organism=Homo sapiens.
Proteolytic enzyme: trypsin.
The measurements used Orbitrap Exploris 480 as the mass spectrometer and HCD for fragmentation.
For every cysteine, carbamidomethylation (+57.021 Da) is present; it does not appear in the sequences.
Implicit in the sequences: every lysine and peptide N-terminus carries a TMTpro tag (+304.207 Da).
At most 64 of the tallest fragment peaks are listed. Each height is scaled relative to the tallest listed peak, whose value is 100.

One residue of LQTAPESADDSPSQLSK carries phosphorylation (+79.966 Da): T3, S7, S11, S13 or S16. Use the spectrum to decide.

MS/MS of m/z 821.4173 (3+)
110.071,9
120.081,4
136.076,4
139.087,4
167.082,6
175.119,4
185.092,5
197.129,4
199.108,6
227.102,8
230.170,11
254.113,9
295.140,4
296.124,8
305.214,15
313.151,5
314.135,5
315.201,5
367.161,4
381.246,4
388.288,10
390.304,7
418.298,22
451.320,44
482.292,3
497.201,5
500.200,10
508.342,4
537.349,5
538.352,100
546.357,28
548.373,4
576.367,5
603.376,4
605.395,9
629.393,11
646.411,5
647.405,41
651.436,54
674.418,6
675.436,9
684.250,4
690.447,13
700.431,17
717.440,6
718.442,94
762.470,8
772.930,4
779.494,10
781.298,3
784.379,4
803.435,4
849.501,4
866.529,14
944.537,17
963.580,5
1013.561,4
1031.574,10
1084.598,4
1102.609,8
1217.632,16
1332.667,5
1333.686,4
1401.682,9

A fit to y6++ at 482.292, y5 at 866.529 and y6 at 963.580 is obtained with S11 and not with S13. When tested against b7 at 1031.574, b8 at 1102.609 and b9 at 1217.632, the placement at S11 holds and the placement at S7 does not. The assignment to S11 agrees with y2 at 538.352, y3 at 651.436 and y5 at 866.529, while the assignment to S16 does not. LQTAPESADDS[+79.9663]PSQLSK, modified at S11.

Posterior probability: 0.99
Ions assigned:
167.08 internal PS-H2O
185.09 internal PS
199.11 internal PE-CO
227.10 internal PE
295.14 internal PSQ-H2O
296.12 internal PES-H2O
305.21 cleaved tag
313.15 internal PSQ
314.14 internal PES
381.25 y4-H2O++
390.30 a1
418.30 b1
451.32 y1
482.29 y6++
500.20 internal PESAD
538.35 y2
546.36 b2
629.39 b3-H2O
647.41 b3
651.44 y3
690.45 a4
700.43 b4-H2O
718.44 b4
762.47 y4-NH3
779.49 y4
849.50 y5-NH3
866.53 y5
944.54 b6
963.58 y6
1013.56 b7-H2O
1031.57 b7
1084.60 b8-H2O
1102.61 b8
1217.63 b9
1332.67 b10
1333.69 y10-H3PO4
1401.68 b11-H3PO4